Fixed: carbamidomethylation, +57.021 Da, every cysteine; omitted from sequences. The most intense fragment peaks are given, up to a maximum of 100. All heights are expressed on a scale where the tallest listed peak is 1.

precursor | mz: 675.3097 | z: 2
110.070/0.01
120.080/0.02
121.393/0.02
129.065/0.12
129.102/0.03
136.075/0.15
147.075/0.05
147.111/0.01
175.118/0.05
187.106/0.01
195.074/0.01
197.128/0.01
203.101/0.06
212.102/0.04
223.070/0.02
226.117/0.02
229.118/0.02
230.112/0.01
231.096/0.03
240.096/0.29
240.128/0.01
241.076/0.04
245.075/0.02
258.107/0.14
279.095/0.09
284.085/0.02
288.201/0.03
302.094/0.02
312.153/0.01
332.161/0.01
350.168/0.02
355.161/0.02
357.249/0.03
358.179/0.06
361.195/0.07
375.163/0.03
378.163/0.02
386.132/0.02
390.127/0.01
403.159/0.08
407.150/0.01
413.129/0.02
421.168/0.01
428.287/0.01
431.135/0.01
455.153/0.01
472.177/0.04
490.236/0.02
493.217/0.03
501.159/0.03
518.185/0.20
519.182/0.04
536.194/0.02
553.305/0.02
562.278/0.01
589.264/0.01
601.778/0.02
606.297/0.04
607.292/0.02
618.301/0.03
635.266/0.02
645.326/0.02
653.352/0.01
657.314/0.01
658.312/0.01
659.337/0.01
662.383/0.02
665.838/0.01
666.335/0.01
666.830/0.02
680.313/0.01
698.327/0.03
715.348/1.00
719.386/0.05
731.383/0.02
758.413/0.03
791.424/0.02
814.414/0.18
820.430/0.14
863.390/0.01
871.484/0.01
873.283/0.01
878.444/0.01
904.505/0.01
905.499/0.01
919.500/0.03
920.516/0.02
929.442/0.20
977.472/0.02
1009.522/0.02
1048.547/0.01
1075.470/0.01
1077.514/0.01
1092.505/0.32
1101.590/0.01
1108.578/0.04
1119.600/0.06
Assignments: 175.118 (y1), 361.195 (y2), 490.236 (y3), 618.301 (y4), 715.348 (y5), 358.179 (y5^2), 814.414 (y6), 929.442 (y7), 1092.505 (y8), 258.107 (b2), 421.168 (b3), 536.194 (b4), 635.266 (b5), 698.327 (y5-NH3), 1075.470 (y8-NH3), 601.778 (y9-H2O^2), 240.096 (b2-H2O), 403.159 (b3-H2O), 518.185 (b4-H2O), 230.112 (a2), 197.128 (int VP), 226.117 (int PQ), 279.095 (int YD), 312.153 (int DVP), 355.161 (int PQE), 378.163 (int YDV), 136.075 (Y immonium)
Call: EQYDVPQEWR (firm)
Monoisotopic mass: 1348.6048 Da
Backbone bonds with an ion: 8 of 9
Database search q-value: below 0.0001
Protein match: Mucin-12 (MUC12, Q9UKN1)
Position in protein: 5411-5420
Order taken from the database: E1-Q2

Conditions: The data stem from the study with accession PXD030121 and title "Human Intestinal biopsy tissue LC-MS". Sample source (organism): Homo sapiens. Conditions of this sample: material: colon biopsy tissue; clinical group: severe ulcerative colitis; treatment: none (no infliximab history). The peptides result from digestion with trypsin. Fragmentation: HCD; instrument: Orbitrap Exploris 480.